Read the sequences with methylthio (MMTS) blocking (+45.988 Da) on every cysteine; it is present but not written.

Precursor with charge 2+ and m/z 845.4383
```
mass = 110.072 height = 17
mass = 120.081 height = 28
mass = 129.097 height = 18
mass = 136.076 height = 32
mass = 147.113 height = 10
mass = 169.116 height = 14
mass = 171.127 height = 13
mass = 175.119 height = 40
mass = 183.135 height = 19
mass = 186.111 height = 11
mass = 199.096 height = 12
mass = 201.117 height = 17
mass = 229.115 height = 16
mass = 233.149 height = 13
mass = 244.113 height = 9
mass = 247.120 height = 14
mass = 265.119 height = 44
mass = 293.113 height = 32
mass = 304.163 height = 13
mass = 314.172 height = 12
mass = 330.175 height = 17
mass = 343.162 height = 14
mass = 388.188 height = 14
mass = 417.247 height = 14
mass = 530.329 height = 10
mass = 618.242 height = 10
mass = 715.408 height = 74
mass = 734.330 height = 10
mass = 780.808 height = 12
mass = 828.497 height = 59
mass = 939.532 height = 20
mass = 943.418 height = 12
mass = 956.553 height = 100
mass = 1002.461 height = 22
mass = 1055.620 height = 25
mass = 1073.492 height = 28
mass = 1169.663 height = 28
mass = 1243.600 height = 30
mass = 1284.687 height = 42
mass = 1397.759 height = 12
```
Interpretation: EYLDNVQLGQILER
Confidence: 90%
Elemental formula: C74H120N20O25
Matched intensity: 63%
Protein: ATP-binding cassette sub-family D member 3 (ABCD3, Q5F4B9)
Position in protein: 545-558
Taxon: Gallus gallus
Precursor neutral mass: 1688.862 Da
Residues the ladder does not order: E1-Y2, G9-Q10
What each peak is:
175.12,y1
304.16,y2
417.25,y3
530.33,y4
715.41,y6
828.50,y7
956.55,y8
1055.62,y9
1169.66,y10
1284.69,y11
1397.76,y12
293.11,b2
734.33,b6
939.53,y8-NH3
388.19,b3-H2O
618.24,b5-NH3
265.12,a2
343.16,internal-LDN
136.08,immonium Y

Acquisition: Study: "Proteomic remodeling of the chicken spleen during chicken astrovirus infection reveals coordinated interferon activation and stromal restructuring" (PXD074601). Source organism: Gallus gallus. The study asks how chicken astrovirus infection, linked to white chick syndrome, changes the spleen proteome. Twenty-one-day-old specific-pathogen-free White Leghorn chickens were orally infected with the virus or given PBS, and spleens taken 4 days later were compared by label-free quantitative proteomics and integrated with earlier RNA-seq data. Digested with trypsin. The mass spectrometer used for acquisition was Q Exactive.